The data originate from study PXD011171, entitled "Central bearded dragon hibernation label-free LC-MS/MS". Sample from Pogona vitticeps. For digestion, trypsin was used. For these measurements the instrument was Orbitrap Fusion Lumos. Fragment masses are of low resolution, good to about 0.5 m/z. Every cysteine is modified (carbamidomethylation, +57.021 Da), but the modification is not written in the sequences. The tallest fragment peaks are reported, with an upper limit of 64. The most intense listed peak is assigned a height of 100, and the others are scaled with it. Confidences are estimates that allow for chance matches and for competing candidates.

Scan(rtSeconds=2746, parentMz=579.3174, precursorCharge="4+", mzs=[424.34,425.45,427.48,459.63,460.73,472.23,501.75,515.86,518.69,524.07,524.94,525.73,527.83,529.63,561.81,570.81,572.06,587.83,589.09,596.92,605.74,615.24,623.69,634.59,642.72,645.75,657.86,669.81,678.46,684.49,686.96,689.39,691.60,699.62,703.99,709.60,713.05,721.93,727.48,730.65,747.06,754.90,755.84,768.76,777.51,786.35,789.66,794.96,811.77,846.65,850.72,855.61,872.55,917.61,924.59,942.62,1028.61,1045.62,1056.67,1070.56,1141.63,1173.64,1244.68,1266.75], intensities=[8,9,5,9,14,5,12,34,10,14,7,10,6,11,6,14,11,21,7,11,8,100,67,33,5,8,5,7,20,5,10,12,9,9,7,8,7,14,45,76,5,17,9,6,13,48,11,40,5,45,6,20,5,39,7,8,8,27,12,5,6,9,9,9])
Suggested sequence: KTAAELLQSQAQQAGGSQTLKR (99%)
Calculated monoisotopic mass: 2313.2401 Da; Explained intensity: 34%; Cleavages seen: 10 of 21; Source protein: Septin (SEPTIN6, A0ABM5EW90); Location: 400-421; Organism: Pogona vitticeps; Neutral mass: 2313.240 Da
Peak assignments:
459.63 y9 2+
605.74 y17 3+
686.96 y13 2+
699.62 b13 2+
709.60 b7-H2O
727.48 b7
730.65 y14 2+
789.66 y7
846.65 y8
855.61 b8
917.61 y9
924.59 b9-H2O
942.62 b9
1028.61 y10-NH3
1045.62 y10
1141.63 b11
1173.64 y11
1244.68 y12